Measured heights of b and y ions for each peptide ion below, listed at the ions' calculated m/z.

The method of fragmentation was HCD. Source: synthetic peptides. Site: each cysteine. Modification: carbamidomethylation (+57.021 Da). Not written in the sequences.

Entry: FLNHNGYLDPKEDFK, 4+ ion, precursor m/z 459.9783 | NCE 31
147.113 15 y1
261.160 4 b2
294.181 63 y2
382.203 100 y6++
409.208 4 y3
512.262 2 b4
526.251 3 y13+++
538.251 19 y4
564.267 2 b14+++
626.305 2 b5
663.322 2 y11++
666.346 22 y5
683.326 8 b6
763.398 7 y6
846.389 16 b7

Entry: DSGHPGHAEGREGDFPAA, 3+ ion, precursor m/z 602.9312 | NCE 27
258.145 15 y3
344.644 2 b7++
380.162 1 b8++
397.147 7 b4
405.213 1 y4
444.683 1 b9++
577.262 2 y6
644.277 2 b13++
701.790 30 b14++
705.823 6 y14++
775.324 100 b15++
802.864 1 y16++
823.851 1 b16++
859.369 13 b17++

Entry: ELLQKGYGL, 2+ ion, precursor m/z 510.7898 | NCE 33
132.102 45 y1
189.123 58 y2
243.134 49 b2
333.184 3 y6++
352.187 6 y3
356.218 3 b3
389.727 17 y7++
409.208 3 y4
446.269 1 y8++
484.277 3 b4
537.303 100 y5
665.362 51 y6
669.393 3 b6
778.446 48 y7
832.456 2 b7
889.478 1 b8
891.530 2 y8

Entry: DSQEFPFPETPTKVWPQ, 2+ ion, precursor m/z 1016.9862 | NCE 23
147.076 3 y1
244.129 100 y2
331.125 2 b3
430.208 19 y3
460.167 17 b4
591.811 3 y10++
607.236 16 b5
704.289 2 b6
713.872 7 y12++
787.406 7 y13++
802.386 2 b14++
851.357 7 b7
855.472 6 y7
895.425 9 b15++
943.952 3 b16++
956.520 3 y8
1077.452 1 b9
1178.500 2 b10
1182.615 12 y10
1426.737 12 y12
1603.764 2 b14

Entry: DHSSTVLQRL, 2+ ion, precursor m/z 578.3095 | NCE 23
132.102 3 y1
253.093 88 b2
288.203 5 y2
340.125 22 b3
416.262 7 y3
427.157 4 b4
512.762 19 b9++
520.796 27 y9++
528.205 6 b5
529.346 15 y4
627.273 8 b6
628.414 9 y5
729.462 14 y6
740.357 5 b7
816.494 37 y7
868.416 4 b8
903.526 100 y8